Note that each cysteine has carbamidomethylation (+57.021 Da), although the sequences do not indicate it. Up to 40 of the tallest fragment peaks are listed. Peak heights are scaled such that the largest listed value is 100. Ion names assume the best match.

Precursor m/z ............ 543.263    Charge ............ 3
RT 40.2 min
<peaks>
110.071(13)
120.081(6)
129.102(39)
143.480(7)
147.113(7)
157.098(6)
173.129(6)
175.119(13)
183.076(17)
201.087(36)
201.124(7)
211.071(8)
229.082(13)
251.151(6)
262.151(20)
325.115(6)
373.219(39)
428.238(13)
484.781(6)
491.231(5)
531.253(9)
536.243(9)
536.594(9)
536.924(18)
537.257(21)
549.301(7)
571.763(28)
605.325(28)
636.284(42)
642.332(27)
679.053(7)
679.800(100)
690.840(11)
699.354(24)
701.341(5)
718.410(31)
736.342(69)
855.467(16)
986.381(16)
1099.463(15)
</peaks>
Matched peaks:
- 175.119: y1 +R
- 262.151: y2 +S
- 605.325: y5 +TLE
- 718.410: y6 +L
- 855.467: y7 +H
- 428.238: y7++
- 484.781: y8++ +I
- 549.301: y9++ +E
- 642.332: y11++ +GE
- 699.354: y12++ +N
- 690.840: y12-NH3++
- 110.071: H immonium
Proposed sequence: [+28.0313]-DSNGEEIHLTLESR
Confidence in the match: probable
Explained intensity: 27% | Bonds covered: 9 of 13 | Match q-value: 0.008

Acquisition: Organism: Caenorhabditis elegans. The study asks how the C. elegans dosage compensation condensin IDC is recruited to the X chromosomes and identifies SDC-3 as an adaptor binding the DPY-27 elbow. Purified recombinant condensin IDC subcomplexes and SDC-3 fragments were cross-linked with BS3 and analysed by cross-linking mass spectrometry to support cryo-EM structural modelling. Sample conditions: treatment: BS3 cross-linking; dose: 0.5 mM BS3; extract: in-gel trypsin digest of cross-linked bands. The peptides come from proteins digested with trypsin. Instrument of acquisition: Orbitrap Ascend.